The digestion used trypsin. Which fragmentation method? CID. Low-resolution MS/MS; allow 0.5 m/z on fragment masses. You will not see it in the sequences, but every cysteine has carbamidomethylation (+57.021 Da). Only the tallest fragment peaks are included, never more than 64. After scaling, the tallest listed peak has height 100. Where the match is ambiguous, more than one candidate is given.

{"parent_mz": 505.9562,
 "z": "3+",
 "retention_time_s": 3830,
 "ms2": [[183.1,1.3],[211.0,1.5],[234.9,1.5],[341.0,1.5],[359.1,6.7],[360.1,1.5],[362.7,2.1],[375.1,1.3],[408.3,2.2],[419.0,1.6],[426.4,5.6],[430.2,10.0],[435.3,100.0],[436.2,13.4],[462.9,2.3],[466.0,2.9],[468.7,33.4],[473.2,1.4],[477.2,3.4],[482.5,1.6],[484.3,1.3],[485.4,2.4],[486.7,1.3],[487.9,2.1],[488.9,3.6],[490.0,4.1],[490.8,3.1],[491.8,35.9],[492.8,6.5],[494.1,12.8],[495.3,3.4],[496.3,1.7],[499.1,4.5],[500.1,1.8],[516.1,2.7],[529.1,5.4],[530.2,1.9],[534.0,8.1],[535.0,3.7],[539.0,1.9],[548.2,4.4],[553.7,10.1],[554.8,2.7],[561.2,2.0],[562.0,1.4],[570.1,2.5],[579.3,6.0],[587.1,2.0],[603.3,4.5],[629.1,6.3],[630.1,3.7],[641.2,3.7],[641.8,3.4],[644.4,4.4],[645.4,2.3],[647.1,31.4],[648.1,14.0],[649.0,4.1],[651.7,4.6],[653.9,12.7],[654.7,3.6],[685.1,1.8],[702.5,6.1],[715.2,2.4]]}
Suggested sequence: AYSVLIPDQGIALR
Certainty: 90%
Molecular formula: C69H114N18O20; Precursor mass error: +0.7 ppm; Matched intensity: 55%; Bond coverage: 7 of 13; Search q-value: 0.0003
Assignments:
359.1,y3+ +ALR
529.1,y5+ +GI
435.3,y8++ +PDQ
491.8,y9++ +I
548.2,y10++ +L
641.2,y12++ +SV
534.0,b5+
647.1,b6+ +I
430.2,b8++ +PD
494.1,b9++ +Q
516.1,b5-H2O+
360.1,y3+ isotope
530.2,y5+ isotope
535.0,b5+ isotope
648.1,b6+ isotope